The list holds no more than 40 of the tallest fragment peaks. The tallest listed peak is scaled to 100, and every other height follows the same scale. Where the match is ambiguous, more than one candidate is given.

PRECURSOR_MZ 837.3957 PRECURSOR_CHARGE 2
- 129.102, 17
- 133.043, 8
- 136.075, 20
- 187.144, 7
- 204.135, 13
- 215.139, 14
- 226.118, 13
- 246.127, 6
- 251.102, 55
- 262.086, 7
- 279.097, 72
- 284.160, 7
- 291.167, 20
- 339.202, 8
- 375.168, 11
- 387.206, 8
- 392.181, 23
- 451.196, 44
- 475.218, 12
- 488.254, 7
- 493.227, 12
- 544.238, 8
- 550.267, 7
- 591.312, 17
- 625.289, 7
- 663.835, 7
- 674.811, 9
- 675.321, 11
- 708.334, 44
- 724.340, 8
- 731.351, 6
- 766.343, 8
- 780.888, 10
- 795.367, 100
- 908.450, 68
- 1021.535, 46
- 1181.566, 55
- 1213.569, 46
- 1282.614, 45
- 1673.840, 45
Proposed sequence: DYLTC(+57.02)LLSTGVC(+57.02)SGK
Assignment confidence: 99%
Chemical formula: C70H116N18O25S2 | Share of listed intensity explained: 78% | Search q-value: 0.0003 | Species: Nematostella vectensis | Order not fixed by the main ion series: D1-Y2, T9-G10, G14-K15
Explained peaks:
129.10 → y1-18
133.04 → imm. C(cam)
136.08 → imm. Y
187.14 → internal LT-28
204.14 → y2
215.14 → internal LT
251.10 → a2
262.09 → internal TC(+57.02)
279.10 → b2
291.17 → y3
375.17 → internal LTC(+57.02)
387.21 → internal C(+57.02)LL
392.18 → b3
451.20 → y4
475.22 → b4-18
488.25 → internal LTC(+57.02)L
493.23 → b4
550.27 → y5
708.33 → y7
766.34 → b6
795.37 → y8
908.45 → y9
1021.54 → y10
1181.57 → y11
1282.61 → y12

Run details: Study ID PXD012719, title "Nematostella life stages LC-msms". Taxon: Nematostella vectensis. The peptides come from proteins digested with trypsin. Tandem mass spectra were obtained on Q Exactive. The software merged each recognised isotope cluster into one peak at charge 1.